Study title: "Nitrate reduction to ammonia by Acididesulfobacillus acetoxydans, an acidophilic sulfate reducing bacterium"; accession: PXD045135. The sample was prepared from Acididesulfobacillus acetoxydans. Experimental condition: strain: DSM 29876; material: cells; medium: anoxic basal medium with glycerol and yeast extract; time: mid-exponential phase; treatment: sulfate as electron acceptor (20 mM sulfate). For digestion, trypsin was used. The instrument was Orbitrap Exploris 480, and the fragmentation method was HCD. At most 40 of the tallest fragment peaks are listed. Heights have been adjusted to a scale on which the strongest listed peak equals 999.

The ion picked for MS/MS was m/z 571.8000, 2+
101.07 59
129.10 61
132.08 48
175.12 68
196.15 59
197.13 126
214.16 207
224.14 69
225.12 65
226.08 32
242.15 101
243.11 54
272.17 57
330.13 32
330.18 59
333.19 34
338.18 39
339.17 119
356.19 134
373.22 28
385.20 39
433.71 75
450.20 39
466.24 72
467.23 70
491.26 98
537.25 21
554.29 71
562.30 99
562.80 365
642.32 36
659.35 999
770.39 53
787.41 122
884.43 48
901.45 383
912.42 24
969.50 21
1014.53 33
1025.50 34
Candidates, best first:
- QLNQPAGTSAR | 99%
Bond coverage: 8 of 10; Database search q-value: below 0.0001; Measured neutral mass: 1141.585 Da
Fragment assignments:
* 175.12 = y1
* 333.19 = y3
* 491.26 = y5
* 562.30 = y6
* 659.35 = y7
* 330.18 = y7++
* 787.41 = y8
* 901.45 = y9
* 1014.53 = y10
* 242.15 = b2
* 356.19 = b3
* 642.32 = y7-NH3
* 770.39 = y8-NH3
* 385.20 = y8-H2O++
* 884.43 = y9-NH3
* 224.14 = b2-H2O
* 225.12 = b2-NH3
* 338.18 = b3-H2O
* 339.17 = b3-NH3
* 466.24 = b4-H2O
* 467.23 = b4-NH3
* 101.07 = a1
* 214.16 = a2
* 562.80 = precursor-H2O++
* 243.11 = internal NQ